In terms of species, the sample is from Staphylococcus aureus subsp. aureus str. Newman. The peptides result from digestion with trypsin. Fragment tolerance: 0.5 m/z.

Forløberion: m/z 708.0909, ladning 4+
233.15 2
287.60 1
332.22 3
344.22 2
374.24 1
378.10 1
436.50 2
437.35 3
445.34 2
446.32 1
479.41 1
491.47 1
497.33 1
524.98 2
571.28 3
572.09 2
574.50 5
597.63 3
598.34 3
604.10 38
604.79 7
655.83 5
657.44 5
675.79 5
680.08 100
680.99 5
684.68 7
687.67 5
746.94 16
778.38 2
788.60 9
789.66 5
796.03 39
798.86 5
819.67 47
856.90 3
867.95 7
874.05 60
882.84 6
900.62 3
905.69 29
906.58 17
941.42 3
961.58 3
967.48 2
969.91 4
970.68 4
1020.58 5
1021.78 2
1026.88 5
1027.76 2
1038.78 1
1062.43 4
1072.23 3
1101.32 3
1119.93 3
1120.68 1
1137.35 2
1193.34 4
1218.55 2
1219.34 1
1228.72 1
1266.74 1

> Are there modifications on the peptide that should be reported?
Yes, it has a heavy SILAC label on K14 and a heavy SILAC label on R23.

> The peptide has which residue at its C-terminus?
R = arginine.

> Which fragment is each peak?
437.35 -> y_3+ +HDR[Label:13C(6)15N(4)]; 687.67 -> y_5+ +IH; 524.98 -> y_8++ +TME; 788.60 -> y_12++; 905.69 -> y_14++ +PH; 604.10 -> y_14+++; 1026.88 -> y_16++ +LE; 1062.43 -> y_17++ +A; 1193.34 -> y_19++ +FD; 796.03 -> y_19+++; 819.67 -> y_20+++ +A; 874.05 -> y_21+++ +Y; 445.34 -> b_4+; 778.38 -> b_7+ +FDA; 1020.58 -> b_9+ +LE; 1072.23 -> b_18++; 746.94 -> y_18+++ or b_19-H2O+++; 1021.78 -> b_9+ isotope

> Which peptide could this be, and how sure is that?
1. LPYAFDALEPHFDK[Label:13C(6)15N(2)]ETMEIHHDR[Label:13C(6)15N(4)] (prob. 99%)